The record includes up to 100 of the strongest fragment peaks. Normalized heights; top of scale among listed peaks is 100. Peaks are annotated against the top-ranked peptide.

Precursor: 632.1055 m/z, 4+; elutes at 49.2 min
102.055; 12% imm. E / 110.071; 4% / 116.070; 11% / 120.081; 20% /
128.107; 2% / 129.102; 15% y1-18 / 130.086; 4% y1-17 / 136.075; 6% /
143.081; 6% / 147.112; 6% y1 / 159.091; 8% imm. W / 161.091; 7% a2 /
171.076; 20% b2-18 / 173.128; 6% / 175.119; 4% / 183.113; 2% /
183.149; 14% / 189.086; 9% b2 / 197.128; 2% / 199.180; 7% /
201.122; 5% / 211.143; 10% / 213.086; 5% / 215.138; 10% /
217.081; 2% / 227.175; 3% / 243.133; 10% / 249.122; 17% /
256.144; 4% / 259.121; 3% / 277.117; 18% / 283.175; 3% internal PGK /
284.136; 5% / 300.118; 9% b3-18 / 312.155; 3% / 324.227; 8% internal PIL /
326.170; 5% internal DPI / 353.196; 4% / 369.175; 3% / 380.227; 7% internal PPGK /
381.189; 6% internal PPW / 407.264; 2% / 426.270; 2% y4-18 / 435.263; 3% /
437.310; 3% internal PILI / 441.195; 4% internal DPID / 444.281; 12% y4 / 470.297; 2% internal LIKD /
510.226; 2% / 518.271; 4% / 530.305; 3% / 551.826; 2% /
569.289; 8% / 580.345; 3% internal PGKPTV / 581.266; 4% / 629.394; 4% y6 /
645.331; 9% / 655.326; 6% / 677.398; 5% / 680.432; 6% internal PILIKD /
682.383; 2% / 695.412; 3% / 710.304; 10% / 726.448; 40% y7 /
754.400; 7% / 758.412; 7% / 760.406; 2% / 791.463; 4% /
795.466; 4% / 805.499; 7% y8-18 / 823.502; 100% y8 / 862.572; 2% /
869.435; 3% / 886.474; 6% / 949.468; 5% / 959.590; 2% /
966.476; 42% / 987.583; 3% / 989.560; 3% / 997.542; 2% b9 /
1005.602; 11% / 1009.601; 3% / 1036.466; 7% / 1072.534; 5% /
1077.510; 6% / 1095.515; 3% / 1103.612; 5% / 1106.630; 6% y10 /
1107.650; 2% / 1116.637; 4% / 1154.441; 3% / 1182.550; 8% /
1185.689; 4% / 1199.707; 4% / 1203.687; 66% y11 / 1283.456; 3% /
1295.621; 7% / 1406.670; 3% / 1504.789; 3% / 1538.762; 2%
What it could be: {"STEPILIKDPIDPPWPPGKPTVK": 0.99}
Modifications: none | Precursor error: -0.5 ppm | Intensity explained: 47% | Backbone bonds with an ion: 9 of 22 | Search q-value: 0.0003 | Taxon: Mus musculus | Precursor neutral mass: 2524.393 Da

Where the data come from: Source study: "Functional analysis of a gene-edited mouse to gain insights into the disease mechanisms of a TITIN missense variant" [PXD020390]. Taxon: Mus musculus. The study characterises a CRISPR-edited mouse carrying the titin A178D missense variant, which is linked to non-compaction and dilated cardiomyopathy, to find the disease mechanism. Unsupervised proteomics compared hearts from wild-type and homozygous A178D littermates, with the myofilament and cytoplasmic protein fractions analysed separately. Recorded for this sample: material: heart. Digestion of the proteins employed trypsin. Mass spectrometer used: Q Exactive.